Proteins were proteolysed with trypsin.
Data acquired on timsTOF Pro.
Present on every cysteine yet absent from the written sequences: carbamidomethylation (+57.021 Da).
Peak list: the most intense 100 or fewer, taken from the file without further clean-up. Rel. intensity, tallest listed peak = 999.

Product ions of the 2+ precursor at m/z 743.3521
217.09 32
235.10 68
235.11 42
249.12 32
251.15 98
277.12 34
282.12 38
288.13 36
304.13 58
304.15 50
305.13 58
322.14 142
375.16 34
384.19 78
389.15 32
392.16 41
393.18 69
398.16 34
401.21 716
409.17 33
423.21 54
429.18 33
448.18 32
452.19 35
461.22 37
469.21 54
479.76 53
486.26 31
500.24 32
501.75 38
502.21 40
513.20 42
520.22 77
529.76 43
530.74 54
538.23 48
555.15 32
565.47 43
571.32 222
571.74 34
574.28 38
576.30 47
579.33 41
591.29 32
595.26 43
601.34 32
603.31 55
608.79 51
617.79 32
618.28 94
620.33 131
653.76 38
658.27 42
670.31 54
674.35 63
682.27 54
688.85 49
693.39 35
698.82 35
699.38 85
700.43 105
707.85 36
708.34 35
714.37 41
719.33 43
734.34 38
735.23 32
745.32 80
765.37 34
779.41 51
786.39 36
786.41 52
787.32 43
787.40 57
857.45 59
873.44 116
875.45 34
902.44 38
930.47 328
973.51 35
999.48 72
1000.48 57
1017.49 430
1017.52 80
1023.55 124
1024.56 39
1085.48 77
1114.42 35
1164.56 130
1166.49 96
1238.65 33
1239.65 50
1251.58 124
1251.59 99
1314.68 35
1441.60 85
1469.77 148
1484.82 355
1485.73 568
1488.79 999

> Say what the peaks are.
- b2-H2O, 217.09
- b2, 235.11
- b3-H2O, 304.13
- b3, 322.14
- y3-NH3, 384.19
- y3, 401.21
- b4, 469.21
- y10-H2O^2, 500.24
- b5-H2O, 538.23
- y5, 571.32
- y11-NH3^2, 574.28
- b6-H2O, 595.26
- y12-NH3^2, 617.79
- b7-H2O, 682.27
- y13-H2O^2, 698.82
- y6, 699.38
- y13^2, 707.85
- p-H2O^2, 734.34
- y7, 786.41
- b8, 787.32
- y8, 873.44
- y9, 930.47
- y10-H2O, 999.48
- y10-H2O iso1, 1000.48
- y10, 1017.49
- b11, 1085.48
- y11, 1164.56
- y12, 1251.59

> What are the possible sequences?
AYSFSGSSQGLPER [confident]